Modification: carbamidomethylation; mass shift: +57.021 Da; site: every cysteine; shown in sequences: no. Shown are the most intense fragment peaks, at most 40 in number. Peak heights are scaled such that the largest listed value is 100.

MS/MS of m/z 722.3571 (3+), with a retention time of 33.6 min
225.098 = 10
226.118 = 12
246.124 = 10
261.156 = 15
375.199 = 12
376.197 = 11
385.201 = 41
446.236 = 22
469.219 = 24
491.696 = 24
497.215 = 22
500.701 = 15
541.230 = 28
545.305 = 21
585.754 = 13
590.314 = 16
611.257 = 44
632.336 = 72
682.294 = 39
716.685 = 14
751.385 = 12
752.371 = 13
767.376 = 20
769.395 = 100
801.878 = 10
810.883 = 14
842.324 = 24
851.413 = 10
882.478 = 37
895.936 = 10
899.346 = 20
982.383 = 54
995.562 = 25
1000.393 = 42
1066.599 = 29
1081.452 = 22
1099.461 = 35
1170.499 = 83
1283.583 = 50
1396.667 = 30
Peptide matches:
1) [-17.0265]-QFTHNACGTVALIHSVANNK 99%
Chemical formula: C93H145N29O29S; Calculated mass: 2164.0484 Da; Precursor mass error: +0.5 ppm; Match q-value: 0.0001; Protein match: Ubiquitin carboxyl-terminal hydrolase (Uch, P35122); Observed mass: 2164.049 Da; Stretches of unproven order: Q1-H4, N19-K20
Peak identities:
- 225.098: int(HS)
- 261.156: y2
- 375.199: y3
- 376.197: y7-18^2
- 385.201: y7^2
- 446.236: y4
- 469.219: a4
- 491.696: b9-18^2
- 497.215: b4
- 500.701: b9^2
- 541.230: b10-18^2
- 545.305: y5
- 585.754: b11^2
- 611.257: b5
- 632.336: y6
- 682.294: b6
- 716.685: parent-17^3
- 751.385: y7-18
- 752.371: y7-17
- 769.395: y7
- 801.878: b15-18^2
- 810.883: b15^2
- 842.324: b7
- 851.413: b16-18^2
- 882.478: y8
- 895.936: b17^2
- 899.346: b8
- 982.383: b9-18
- 995.562: y9
- 1000.393: b9
- 1066.599: y10
- 1081.452: b10-18
- 1099.461: b10
- 1170.499: b11
- 1283.583: b12
- 1396.667: b13

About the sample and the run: Origin (species): Drosophila melanogaster. Ovaries lysed in SDS, acetone precipitated, urea denatured, reduced, alkylated, trypsin digested; biotinylated peptides enriched on streptavidin beads and eluted with acetonitrile/TFA; label-free LC-MS/MS on Orbitrap Eclipse. Conditions of this sample: material: ovary; genotype: transgenic Zucchini-TurboID; treatment: bait: Zucchini-TurboID; extract: streptavidin-enriched biotinylated peptides. Digested with trypsin. The spectra come from Orbitrap Eclipse, and fragmentation was by HCD.